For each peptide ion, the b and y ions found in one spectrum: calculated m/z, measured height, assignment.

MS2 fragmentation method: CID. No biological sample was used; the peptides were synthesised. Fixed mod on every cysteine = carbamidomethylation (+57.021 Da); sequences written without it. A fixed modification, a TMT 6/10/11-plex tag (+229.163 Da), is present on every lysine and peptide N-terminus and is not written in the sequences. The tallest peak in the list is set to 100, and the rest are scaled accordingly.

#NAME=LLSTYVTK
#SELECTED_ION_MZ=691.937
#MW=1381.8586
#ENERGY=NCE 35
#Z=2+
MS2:
927.535   100% y6
1040.619   89% y7
840.503   74% y5
343.254   73% b1
477.323   69% y2
456.338   68% b2
739.455   64% y4
543.370   57% b3
576.392   56% y3
906.550   46% b6
807.481   43% b5
644.418   42% b4
376.276   37% y1
1007.597   20% b7
$$$$

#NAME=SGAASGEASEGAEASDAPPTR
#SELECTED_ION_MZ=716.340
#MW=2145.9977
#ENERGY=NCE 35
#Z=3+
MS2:
470.272   100% y4
860.431   9% b8
541.309   8% y5
603.330   8% b5
679.813   8% y14²⁺
1076.506   8% b10
656.336   6% y6
789.394   6% b7
472.228   5% y9²⁺
516.298   5% b4
743.368   5% y7
947.463   5% b9
644.294   4% y13²⁺
744.334   4% y15²⁺
1204.564   4% b12
445.261   3% b3
660.351   3% b6
814.405   3% y8
943.448   3% y9
1333.607   3% b13
373.219   1% y3
600.778   1% y12²⁺
887.398   1% y19²⁺
1071.506   1% y11
$$$$

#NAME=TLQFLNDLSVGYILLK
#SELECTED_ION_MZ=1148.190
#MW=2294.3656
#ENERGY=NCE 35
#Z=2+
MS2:
1061.583   100% b7
935.613   67% y6
1234.797   67% y9
1463.867   40% y11
1121.713   37% y8
719.429   36% b4
602.444   33% y3
572.361   31% b3
832.513   29% b5
1174.667   28% b8
1261.699   26% b9
376.276   25% y1
489.360   22% y2
1576.951   22% y12
1724.020   22% y13
1034.681   21% y7
946.556   19% b6
1580.852   19% b12
715.528   18% y4
1360.767   18% b10
1693.936   18% b13
1807.020   18% b14
1349.824   16% y10
878.591   15% y5
1920.104   14% b15
444.302   12% b2
1417.789   11% b11
1965.162   5% y15
1852.078   4% y14
331.218   3% b1
675.416   2% y10²⁺
862.513   2% y13²⁺
732.437   1% y11²⁺
$$$$

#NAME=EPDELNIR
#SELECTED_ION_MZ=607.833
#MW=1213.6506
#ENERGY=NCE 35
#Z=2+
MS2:
644.373   100% y5
571.292   93% b3
856.452   77% y7
359.213   49% b1
700.335   39% b4
515.330   37% y4
927.462   29% b6
813.419   14% b5
1040.546   11% b7
175.119   3% y1
288.203   3% y2
402.246   2% y3
428.730   2% y7²⁺
456.266   2% b2
759.400   2% y6
$$$$

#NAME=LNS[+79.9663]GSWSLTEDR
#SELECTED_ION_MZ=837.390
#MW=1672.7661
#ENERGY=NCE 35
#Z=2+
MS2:
1050.485   100% y9
720.352   29% y6
1499.662   25% b11
906.432   22% y7
290.146   18% y2
457.297   18% b2
343.254   17% b1
520.236   13% y4
633.320   13% y5
768.349   11% b5
525.746   9% y9²⁺
1384.635   9% b10
993.464   8% y8
681.317   7% b4
1217.483   7% y10
419.188   6% y3
1041.460   6% b7
954.428   5% b6
1331.526   5% y11
666.267   3% y11²⁺
497.235   2% y8²⁺
624.296   2% b3
1154.544   2% b8
360.680   1% y6²⁺
453.719   1% y7²⁺
609.245   1% y10²⁺
$$$$

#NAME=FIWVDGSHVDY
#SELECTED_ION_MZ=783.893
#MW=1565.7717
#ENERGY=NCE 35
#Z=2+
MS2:
693.356   100% b10²⁺
586.309   90% b8²⁺
635.843   59% b9²⁺
890.497   35% b5
1034.551   25% b7
677.289   16% y6
891.384   14% y8
676.402   8% b3
490.323   5% b2
533.235   5% y4
947.519   5% b6
377.239   3% b1
1077.464   3% y9
1171.610   3% b8
792.316   2% y7
620.267   1% y5
1190.548   1% y10
$$$$

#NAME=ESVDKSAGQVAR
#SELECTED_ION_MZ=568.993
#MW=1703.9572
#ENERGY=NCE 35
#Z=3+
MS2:
523.319   100% y8²⁺
660.340   68% b4
765.930   65% b11²⁺
680.877   51% b9²⁺
673.883   35% y11²⁺
730.411   25% b10²⁺
616.848   13% b8²⁺
509.303   12% b5²⁺
552.819   12% b6²⁺
588.337   11% b7²⁺
359.213   9% b1
175.119   8% y1
688.374   7% y7
530.305   6% y5
545.313   6% b3
630.367   6% y10²⁺
446.245   5% b2
580.833   5% y9²⁺
601.342   4% y6
345.224   2% y3
473.283   2% y4
246.156   1% y2
$$$$

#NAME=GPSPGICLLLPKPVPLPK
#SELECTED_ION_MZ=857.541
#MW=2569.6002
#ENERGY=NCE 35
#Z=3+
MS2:
473.328   100% y2
683.465   100% y4
944.578   100% b14²⁺
1237.718   94% b10
879.586   83% y6
846.518   69% b12²⁺
1124.634   52% b9
1333.897   52% y8
1049.647   48% b16²⁺
723.994   35% y9²⁺
1011.549   31% b8
1334.770   29% b11
1050.673   25% y15²⁺
471.276   17% b3
738.435   17% b6
898.465   17% b7
1142.715   10% y17²⁺
1236.844   10% y7
625.351   8% b5
782.534   8% y5
618.926   6% y7²⁺
837.078   6% y11²⁺
895.044   6% b13²⁺
1446.981   6% y9
287.192   4% b1
376.276   4% y1
568.329   4% b4
586.413   4% y3
780.536   4% y10²⁺
917.094   4% y12²⁺
1002.146   4% y14²⁺
973.636   2% y13²⁺
1094.189   2% y16²⁺
$$$$